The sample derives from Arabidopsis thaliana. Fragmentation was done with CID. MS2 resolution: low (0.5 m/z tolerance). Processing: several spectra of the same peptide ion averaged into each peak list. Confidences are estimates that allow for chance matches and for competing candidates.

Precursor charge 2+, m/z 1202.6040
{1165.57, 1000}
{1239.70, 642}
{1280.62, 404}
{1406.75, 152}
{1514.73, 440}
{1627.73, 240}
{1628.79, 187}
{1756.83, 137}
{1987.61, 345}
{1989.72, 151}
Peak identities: 1165.57: y10, 1280.62: y11, 1514.73: y13, 1627.73: y14, 1756.83: y15, 1239.70: b8, 1628.79: y14 13C
Peptide candidates: {"[iTRAQ8plex]-IVMELYADTTPETAENFR": "strong"}
Theoretical neutral mass: 2403.1935 Da
Bond coverage: 5 of 17
Order not shown by the fragments: I1-M3, Y6-A7, T9-R18